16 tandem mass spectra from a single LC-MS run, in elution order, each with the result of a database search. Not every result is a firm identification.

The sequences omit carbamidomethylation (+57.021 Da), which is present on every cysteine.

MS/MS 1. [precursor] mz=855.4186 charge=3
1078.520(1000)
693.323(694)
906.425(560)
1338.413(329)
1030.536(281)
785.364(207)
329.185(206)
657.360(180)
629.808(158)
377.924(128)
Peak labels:
693.323 → y8
906.425 → y10
1078.520 → y12
329.185 → b3
1030.536 → b9
629.808 → b11^2+
Match: TQVIRM(+15.99)VGENNEVTANVGGGSSSNK, 90%

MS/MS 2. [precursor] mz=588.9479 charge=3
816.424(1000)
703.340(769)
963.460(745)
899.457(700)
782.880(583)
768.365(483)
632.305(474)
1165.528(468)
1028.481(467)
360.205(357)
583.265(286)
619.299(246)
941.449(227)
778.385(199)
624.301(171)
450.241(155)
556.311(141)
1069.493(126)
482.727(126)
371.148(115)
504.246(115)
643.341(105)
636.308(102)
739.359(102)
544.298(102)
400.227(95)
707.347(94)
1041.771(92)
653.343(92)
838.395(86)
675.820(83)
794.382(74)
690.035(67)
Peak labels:
636.308 → y5
707.347 → y6
778.385 → y7
941.449 → y8
1028.481 → y9
1165.528 → y10
739.359 → y13^2+
782.880 → y14^2+
624.301 → y11-NH3^2+
838.395 → y15-H2O^2+
Match: AESNVVHSYAASCIEK, 99%

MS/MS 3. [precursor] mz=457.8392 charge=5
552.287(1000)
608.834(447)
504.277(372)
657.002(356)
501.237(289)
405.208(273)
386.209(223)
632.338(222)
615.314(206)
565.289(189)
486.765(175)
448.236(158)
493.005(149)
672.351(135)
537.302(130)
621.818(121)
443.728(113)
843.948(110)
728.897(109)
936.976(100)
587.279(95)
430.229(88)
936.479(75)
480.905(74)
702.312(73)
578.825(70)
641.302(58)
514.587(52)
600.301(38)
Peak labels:
386.209 → y6^2+
443.728 → y7^2+
501.237 → y8^2+
565.289 → y9^2+
621.818 → y10^2+
672.351 → y11^2+
728.897 → y12^2+
843.948 → y14^2+
936.479 → y16^2+
657.002 → y17^3+
641.302 → y5-NH3
936.976 → y16^2+ isotope
Match: MGKPGQTEITLKDDLPDRDR, 99%

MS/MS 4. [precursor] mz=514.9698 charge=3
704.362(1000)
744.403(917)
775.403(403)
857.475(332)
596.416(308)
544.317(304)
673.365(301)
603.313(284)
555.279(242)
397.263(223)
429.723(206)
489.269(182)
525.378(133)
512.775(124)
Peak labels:
489.269 → y5
603.313 → y6
704.362 → y7
775.403 → y8
525.378 → b5
596.416 → b6
429.723 → y9-H2O^2+
Match: LKVAIAATATNDAVGK, 90%

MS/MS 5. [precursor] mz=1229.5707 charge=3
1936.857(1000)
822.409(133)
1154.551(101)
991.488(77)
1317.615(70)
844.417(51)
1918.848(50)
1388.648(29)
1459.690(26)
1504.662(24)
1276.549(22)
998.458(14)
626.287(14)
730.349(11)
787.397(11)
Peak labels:
1936.857 → b16
1918.848 → b16-H2O
Match: VM(+15.99)CDGTRCGLCLLVVWPSFFEEM(+15.99)QRSFSSR, 60%; alternatively anything else, 40%

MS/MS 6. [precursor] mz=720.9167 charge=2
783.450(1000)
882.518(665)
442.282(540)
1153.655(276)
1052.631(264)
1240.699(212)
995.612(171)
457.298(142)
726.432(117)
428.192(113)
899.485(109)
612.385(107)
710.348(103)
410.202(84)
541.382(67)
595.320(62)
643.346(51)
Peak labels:
442.282 → y4
612.385 → y6
726.432 → y7
783.450 → y8
882.518 → y9
995.612 → y10
1052.631 → y11
1153.655 → y12
1240.699 → y13
Match: SLSTGLVGNAVPLGR, 99%

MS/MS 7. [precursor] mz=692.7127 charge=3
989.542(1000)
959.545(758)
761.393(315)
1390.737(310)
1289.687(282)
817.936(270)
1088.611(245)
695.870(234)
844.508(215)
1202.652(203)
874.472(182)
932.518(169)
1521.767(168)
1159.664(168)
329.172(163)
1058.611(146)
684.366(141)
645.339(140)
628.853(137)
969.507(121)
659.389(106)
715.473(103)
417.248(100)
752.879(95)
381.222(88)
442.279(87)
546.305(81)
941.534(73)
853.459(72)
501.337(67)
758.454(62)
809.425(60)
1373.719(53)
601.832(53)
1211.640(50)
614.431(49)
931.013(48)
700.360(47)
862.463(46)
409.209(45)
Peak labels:
546.305 → y5
659.389 → y6
758.454 → y7
932.518 → y9
989.542 → y10
1088.611 → y11
1202.652 → y12
601.832 → y12^2+
1289.687 → y13
645.339 → y13^2+
1390.737 → y14
695.870 → y14^2+
1521.767 → y15
761.393 → y15^2+
817.936 → y16^2+
931.013 → y18^2+
874.472 → b8
1373.719 → y14-NH3
752.879 → y15-NH3^2+
809.425 → y16-NH3^2+
Match: NTLLIMTSNVGSSVIEKGGR, 99%

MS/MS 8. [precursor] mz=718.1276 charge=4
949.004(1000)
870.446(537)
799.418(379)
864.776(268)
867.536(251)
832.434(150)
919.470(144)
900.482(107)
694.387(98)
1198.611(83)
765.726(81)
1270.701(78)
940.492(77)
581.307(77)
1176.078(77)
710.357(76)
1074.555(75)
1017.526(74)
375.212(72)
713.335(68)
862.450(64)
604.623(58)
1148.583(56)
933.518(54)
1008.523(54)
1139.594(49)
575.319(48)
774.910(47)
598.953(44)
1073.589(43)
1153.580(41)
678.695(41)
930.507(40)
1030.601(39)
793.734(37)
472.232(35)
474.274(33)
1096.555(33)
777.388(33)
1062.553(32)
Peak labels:
1270.701 → y10
900.482 → y16^2+
949.004 → y17^2+
1017.526 → y18^2+
678.695 → y18^3+
1074.555 → y19^2+
765.726 → y20^3+
1198.611 → y21^2+
799.418 → y21^3+
832.434 → y22^3+
870.446 → y23^3+
919.470 → y24^3+
474.274 → b4
575.319 → b5
940.492 → y17-NH3^2+
1008.523 → y18-H2O^2+
1139.594 → y20-NH3^2+
1096.555 → b20-NH3^2+
Match: LFNVTFNHPASNSAVENIRPQLCIK, 90%

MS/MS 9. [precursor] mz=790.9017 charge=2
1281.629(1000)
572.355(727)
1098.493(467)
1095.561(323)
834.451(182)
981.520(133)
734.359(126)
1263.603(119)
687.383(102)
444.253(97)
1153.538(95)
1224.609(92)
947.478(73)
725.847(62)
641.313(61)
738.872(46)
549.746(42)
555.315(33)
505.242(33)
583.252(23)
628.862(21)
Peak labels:
572.355 → y5
687.383 → y6
834.451 → y7
981.520 → y8
1095.561 → y9
1224.609 → y10
1281.629 → y11
641.313 → y11^2+
734.359 → y12^2+
725.847 → y12-NH3^2+
583.252 → b5-NH3
Match: LWGENFFDPATRK, 99%

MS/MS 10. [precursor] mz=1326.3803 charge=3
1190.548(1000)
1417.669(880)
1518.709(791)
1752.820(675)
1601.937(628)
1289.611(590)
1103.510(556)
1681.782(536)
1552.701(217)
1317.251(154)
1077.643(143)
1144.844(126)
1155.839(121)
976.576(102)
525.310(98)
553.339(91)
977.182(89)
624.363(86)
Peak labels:
1103.510 → y9
1190.548 → y10
1289.611 → y11
1417.669 → y13
1518.709 → y14
1681.782 → y15
1752.820 → y16
525.310 → b6
976.576 → b10
1601.937 → b16
1077.643 → b22^2+
Match: GPSIVAPQILKPDITAPGVSVIAAYTGAVSPTNEQFDPR, 90%

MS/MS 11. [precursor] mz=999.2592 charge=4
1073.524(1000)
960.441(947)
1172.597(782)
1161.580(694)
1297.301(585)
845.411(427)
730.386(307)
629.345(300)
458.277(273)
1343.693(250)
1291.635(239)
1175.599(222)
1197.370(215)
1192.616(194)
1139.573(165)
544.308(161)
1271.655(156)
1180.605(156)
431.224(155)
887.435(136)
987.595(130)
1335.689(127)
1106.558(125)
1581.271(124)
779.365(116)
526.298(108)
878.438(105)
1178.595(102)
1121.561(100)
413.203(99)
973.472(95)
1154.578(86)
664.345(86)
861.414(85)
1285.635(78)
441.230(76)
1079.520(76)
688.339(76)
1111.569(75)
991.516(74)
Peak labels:
458.277 → y4
629.345 → y6
730.386 → y7
845.411 → y8
960.441 → y9
1073.524 → y10
1172.597 → y11
1271.655 → y12
1111.569 → y21^2+
1175.599 → y23^2+
544.308 → b5
887.435 → b8
1154.578 → y11-H2O
413.203 → b4-H2O
Match: TVTEIVEDPLSEAFLAGSFKPGDTAFVVLDDTGNPSVR, 90%

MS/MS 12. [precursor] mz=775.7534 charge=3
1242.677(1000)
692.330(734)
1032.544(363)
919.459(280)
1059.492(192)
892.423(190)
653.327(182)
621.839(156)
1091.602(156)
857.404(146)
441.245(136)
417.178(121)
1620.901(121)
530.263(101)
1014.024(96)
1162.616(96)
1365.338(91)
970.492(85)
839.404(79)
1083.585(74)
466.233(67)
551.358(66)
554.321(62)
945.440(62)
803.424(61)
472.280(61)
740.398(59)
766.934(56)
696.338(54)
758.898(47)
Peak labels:
466.233 → y4
692.330 → y6
919.459 → y8
1032.544 → y9
1242.677 → y11
621.839 → y11^2+
417.178 → b3
530.263 → b4
857.404 → b7
970.492 → b8
1083.585 → b9
839.404 → b7-H2O
1162.616 → b10-H2O
551.358 → int. PIINI
554.321 → int. PTEII
Match: TEWLPTEIIPIINIPEFGDK, 90%

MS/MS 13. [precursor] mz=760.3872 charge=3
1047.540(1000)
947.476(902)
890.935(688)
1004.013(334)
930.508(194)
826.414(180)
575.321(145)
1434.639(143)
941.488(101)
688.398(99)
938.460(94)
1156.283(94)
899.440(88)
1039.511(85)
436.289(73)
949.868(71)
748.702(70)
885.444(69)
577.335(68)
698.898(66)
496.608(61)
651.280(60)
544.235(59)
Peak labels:
826.414 → y14^2+
890.935 → y15^2+
947.476 → y16^2+
1004.013 → y17^2+
1047.540 → y18^2+
Match: GQSLLEEIEREFEAATESLK, 90%

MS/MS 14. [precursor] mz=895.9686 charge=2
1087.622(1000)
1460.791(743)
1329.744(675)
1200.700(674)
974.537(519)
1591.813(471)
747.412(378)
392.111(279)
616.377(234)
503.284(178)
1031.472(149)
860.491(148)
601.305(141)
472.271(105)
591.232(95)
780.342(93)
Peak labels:
503.284 → y4
616.377 → y5
747.412 → y6
860.491 → y7
974.537 → y8
1087.622 → y9
1200.700 → y10
1329.744 → y11
1460.791 → y12
1591.813 → y13
591.232 → b5
Match: AQMMEILNLMLQDLK, 99%

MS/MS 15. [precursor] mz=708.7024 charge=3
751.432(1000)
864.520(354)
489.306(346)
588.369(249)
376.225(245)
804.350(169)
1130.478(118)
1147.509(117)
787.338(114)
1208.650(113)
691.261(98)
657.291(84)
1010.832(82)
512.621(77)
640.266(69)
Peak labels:
376.225 → y3
489.306 → y4
588.369 → y5
751.432 → y6
864.520 → y7
657.291 → b6
804.350 → b7
1147.509 → b10
640.266 → b6-NH3
787.338 → b7-NH3
1130.478 → b10-NH3
Match: DLEQNGFLDDLIYVLQTK, 90%

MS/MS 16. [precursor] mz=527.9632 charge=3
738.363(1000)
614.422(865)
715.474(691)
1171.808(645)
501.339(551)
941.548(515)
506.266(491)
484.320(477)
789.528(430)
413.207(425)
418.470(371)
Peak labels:
501.339 → y4
614.422 → y5
715.474 → y6
738.363 → b7
484.320 → y4-NH3
941.548 → y8-H2O
506.266 → b5-H2O
Match: VPEPTVDETIQILK, 90%

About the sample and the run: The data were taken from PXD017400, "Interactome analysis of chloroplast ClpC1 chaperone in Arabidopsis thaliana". Sample from Arabidopsis thaliana. Strep-Tactin XT affinity purification, SDS-PAGE, 6 gel slices per lane, in-gel trypsin digestion, nanoLC C18 100 min gradient, Q Exactive data-dependent MS/MS. Experimental condition: material: rosette leaf, StrepTactin affinity eluate. For digestion, trypsin was used. The data come from Q Exactive.